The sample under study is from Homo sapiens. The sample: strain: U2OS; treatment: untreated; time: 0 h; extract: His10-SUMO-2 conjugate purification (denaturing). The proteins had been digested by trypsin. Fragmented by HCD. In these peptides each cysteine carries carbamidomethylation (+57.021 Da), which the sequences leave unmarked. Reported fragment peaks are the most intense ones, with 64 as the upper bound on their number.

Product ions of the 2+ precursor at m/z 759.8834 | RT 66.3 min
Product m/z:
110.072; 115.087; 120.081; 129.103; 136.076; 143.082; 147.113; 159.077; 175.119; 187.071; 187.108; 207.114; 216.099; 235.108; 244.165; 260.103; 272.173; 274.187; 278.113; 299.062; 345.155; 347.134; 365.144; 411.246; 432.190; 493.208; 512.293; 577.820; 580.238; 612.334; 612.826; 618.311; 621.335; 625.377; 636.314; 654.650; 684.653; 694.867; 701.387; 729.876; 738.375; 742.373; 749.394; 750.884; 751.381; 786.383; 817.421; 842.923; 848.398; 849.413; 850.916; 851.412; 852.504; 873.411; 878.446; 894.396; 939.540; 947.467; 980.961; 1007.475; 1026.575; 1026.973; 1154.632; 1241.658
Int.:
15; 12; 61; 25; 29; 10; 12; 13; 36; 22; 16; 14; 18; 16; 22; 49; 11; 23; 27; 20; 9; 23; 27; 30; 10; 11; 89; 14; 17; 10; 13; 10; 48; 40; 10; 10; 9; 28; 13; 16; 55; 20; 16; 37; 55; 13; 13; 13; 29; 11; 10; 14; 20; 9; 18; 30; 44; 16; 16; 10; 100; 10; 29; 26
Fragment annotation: {"H immonium": 110.07, "F immonium": 120.08, "y1": 175.12, "internal FS-28": 207.11, "internal SQ": 216.10, "internal FS": 235.11, "b2-18": 260.10, "y2": 274.19, "b2": 278.11, "b3-18": 347.13, "b3": 365.14, "y3": 411.25, "b4": 493.21, "y4": 512.29, "y10^2": 577.82, "b5": 580.24, "y11-18^2": 612.33, "y11-17^2": 612.83, "y11^2": 621.34, "y5": 625.38, "y12^2": 694.87, "parent-18^2": 750.88, "parent-17^2": 751.38, "y7": 852.50, "b8": 894.40, "y8": 939.54, "b9": 1007.48, "y9": 1026.58, "y10": 1154.63, "y11": 1241.66}
Best match: (+43.01)-SFSQSSNLITHVR
Posterior probability: 0.99
Runners-up: none
PTMs: carbamylation on the N-terminus | Chemical formula: C64H103N21O22 | Explained intensity: 64% | Bonds covered: 11 of 12 | Protein match: Zinc finger protein 629 (ZNF629, Q9UEG4) | Protein's organism: Homo sapiens | Order taken from the database: N7-L8